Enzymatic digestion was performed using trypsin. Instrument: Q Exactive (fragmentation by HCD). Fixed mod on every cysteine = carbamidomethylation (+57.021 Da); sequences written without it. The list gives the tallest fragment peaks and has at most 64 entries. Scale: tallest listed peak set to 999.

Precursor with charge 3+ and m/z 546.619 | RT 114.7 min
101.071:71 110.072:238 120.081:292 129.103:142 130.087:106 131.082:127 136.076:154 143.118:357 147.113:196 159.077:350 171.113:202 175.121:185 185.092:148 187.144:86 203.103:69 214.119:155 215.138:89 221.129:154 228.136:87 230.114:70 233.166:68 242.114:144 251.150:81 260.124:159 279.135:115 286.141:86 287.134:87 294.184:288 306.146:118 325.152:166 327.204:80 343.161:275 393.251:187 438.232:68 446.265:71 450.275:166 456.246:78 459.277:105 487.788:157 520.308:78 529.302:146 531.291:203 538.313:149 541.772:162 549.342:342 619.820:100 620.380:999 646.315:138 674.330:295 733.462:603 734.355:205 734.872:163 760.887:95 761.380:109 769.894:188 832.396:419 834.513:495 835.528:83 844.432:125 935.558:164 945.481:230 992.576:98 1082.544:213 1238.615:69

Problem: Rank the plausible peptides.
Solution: VATQGVHLWDLQDR
Assignment confidence: confident
Other contenders: none found

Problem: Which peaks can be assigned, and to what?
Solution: 101.07 -> Imm-Q | 110.07 -> Imm-H | 143.12 -> a2 | 171.11 -> b2 | 175.12 -> y1 | 287.13 -> TQG internal | 531.29 -> y4 | 541.77 -> y8²⁺ | 619.82 -> y10²⁺ | 646.32 -> y5 | 760.89 -> y13-H2O²⁺ | 761.38 -> y13-NH3²⁺ | 769.89 -> y13²⁺ | 832.40 -> y6 | 945.48 -> y7 | 1082.54 -> y8 | 1238.62 -> y10

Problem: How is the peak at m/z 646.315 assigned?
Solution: The ion y5 accounts for m/z 646.315: the last 5 residues (DLQDR), charge 1+.